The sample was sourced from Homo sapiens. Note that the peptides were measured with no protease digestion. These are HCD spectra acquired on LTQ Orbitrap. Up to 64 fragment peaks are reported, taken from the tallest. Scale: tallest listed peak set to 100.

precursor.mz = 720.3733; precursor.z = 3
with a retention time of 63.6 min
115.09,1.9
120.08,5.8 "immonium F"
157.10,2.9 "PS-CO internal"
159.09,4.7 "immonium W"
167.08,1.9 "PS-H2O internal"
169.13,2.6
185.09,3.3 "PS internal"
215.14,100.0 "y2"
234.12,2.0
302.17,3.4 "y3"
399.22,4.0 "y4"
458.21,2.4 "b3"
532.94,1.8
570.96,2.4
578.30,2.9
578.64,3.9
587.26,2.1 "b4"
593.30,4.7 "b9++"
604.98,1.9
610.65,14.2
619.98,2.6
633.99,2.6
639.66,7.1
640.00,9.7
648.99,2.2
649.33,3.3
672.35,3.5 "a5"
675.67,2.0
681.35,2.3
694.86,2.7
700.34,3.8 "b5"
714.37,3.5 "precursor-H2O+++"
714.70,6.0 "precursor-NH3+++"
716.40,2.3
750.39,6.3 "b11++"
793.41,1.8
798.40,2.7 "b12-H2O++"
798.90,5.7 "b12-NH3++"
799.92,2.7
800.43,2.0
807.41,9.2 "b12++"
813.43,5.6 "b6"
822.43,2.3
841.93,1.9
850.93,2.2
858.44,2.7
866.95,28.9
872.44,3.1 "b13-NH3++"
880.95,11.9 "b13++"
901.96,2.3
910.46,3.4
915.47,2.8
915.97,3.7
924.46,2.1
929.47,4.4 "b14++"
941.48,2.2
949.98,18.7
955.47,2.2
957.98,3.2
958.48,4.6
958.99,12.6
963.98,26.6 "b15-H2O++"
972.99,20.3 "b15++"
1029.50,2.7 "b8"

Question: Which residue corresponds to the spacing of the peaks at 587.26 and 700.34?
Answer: The residue matching the gap of 113.08 is leucine or isoleucine (L/I), residue mass 113.08.

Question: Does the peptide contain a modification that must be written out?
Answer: No reportable modification.

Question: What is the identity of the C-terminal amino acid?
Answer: V (valine).

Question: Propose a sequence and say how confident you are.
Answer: WDRELISERWKNFPSPV [almost certain, 99%]

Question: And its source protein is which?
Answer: Hemopexin (HPX, P02790), residues 81 to 97.

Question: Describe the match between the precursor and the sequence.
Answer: Since the calculated m/z is 720.3726, the error works out to +1.0 ppm.